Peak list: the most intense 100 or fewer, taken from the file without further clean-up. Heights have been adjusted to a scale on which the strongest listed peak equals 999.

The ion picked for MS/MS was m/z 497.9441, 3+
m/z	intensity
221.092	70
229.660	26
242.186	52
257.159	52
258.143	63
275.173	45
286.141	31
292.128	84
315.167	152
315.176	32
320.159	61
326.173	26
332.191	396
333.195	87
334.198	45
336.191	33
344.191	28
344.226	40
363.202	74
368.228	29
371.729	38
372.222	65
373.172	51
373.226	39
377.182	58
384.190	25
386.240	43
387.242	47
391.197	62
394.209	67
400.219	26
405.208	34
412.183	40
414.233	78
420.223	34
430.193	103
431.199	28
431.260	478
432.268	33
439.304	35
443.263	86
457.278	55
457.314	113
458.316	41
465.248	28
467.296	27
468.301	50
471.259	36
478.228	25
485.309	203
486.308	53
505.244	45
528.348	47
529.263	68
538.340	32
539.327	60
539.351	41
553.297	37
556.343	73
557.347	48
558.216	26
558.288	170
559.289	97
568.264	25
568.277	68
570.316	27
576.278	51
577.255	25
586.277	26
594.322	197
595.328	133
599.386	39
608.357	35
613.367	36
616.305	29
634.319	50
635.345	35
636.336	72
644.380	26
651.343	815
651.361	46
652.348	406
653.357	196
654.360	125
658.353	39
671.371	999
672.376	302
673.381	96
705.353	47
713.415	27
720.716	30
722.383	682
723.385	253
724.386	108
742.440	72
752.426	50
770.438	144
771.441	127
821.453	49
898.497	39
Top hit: LKGSVADVAGYVGQK
Match confidence: very high, 99%
Modified residues: none; Molecular formula: C66H110N18O21; Monoisotopic mass: 1490.8093 Da; Precursor error: +0.8 ppm; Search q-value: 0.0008; Protein match: P24 oleosin (LOC101509783, A0A1S2XJM3); Organism: Cicer arietinum; Measured neutral mass: 1490.810 Da
Fragment annotation:
* 221.09 = int GY
* 242.19 = b2
* 257.16 = y2-H2O
* 258.14 = y2-NH3
* 275.17 = y2
* 286.14 = int VAD
* 292.13 = int AGY
* 315.17 = y3-NH3
* 320.16 = int GYV
* 326.17 = y6++
* 332.19 = y3
* 333.20 = y3 iso1
* 334.20 = y3 iso2
* 336.19 = b7++
* 368.23 = b4-H2O
* 372.22 = int KGSV
* 373.17 = int SVAD
* 377.18 = int GYVG
* 386.24 = b4
* 391.20 = int VAGY
* 414.23 = y4-NH3
* 431.26 = y4
* 457.31 = a5
* 458.32 = a5 iso1
* 467.30 = b5-H2O
* 485.31 = b5
* 486.31 = b5 iso1
* 528.35 = a6
* 538.34 = b6-H2O
* 556.34 = b6
* 557.35 = b6 iso1
* 594.32 = y5
* 595.33 = y5 iso1
* 634.32 = y6-NH3
* 651.34 = y6
* 652.35 = y6 iso1
* 653.36 = y6 iso2
* 654.36 = y6 iso3
* 671.37 = b7
* 672.38 = b7 iso1
* 673.38 = b7 iso2
* 705.35 = y7-NH3
* 722.38 = y7
* 723.39 = y7 iso1
* 724.39 = y7 iso2
* 742.44 = a8
* 752.43 = b8-H2O
* 770.44 = b8
* 771.44 = b8 iso1
* 821.45 = y8
* 898.50 = b10

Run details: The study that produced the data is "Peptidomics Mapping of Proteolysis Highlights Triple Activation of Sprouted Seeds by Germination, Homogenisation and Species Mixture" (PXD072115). Spectra were acquired on timsTOF Pro.